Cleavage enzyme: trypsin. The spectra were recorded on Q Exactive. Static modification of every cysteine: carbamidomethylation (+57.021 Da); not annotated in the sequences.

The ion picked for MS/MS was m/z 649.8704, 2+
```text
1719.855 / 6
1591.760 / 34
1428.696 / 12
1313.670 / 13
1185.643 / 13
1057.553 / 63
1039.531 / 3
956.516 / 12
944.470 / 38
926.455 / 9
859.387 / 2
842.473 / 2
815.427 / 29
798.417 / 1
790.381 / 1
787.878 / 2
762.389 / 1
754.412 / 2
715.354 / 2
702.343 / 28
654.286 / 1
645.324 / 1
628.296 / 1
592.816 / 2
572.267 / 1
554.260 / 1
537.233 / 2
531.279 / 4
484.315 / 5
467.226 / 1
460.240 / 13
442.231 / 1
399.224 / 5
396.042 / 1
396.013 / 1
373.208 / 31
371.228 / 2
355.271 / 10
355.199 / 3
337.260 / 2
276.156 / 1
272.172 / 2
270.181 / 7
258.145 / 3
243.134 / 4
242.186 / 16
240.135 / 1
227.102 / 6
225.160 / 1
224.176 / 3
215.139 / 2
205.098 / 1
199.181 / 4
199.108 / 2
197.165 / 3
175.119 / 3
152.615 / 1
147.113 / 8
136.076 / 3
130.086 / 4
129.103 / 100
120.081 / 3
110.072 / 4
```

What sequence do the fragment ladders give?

Charge 2+ and m/z 649.8704 put the neutral mass of the precursor at 1297.726 Da.

The y-ion series, read from the C-terminus, with a start of 19.018 (water plus a proton):
y1 147.113: +128.095 = K
y2 276.156: +129.043 = E
y3 373.208: +97.052 = P
y4 460.240: +87.032 = S
y5 531.279: +71.039 = A
y6 645.324: +114.045 = N
y7 702.343: +57.019 = G
y8 815.427: +113.084 = L/I
y9 944.470: +129.043 = E
y10 1057.553: +113.083 = L/I
y11 1185.643: +128.090 = K
Subtracting the last y ion from MH+: 113.09 = L/I

b series, N-terminal residue first, counted from a proton (1.007):
b2 242.186: +241.179 = a mass that would fit K + L/I
b3 355.271: +113.085 = L/I
b4 484.315: +129.044 = E

The peptide that matches is LKIEIGNASPEK, with a calculated mass of 1297.724 Da. Telling L from I takes more than these masses.

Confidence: 99%
Fragment annotation: y1-H2O+ (129.103), y10+ (1057.553), y9+ (944.470), y3+ (373.208), y8+ (815.427), y7+ (702.343), b2+ (242.186), y11+ (1185.643), y4+ (460.240), b3+ (355.271), y9-H2O+ (926.455), y1+ (147.113), internal PE (227.102), b4+ (484.315), y5+ (531.279), internal IE (243.134), y1-NH3+ (130.086), b2-H2O+ (224.176), y3-H2O+ (355.199), y2-H2O+ (258.145), b3-H2O+ (337.260), internal IE-CO (215.139), internal KIE (371.228), internal PE-CO (199.108), b2-NH3+ (225.160), y6-NH3+ (628.296), y2+ (276.156), y4-H2O+ (442.231), y6+ (645.324)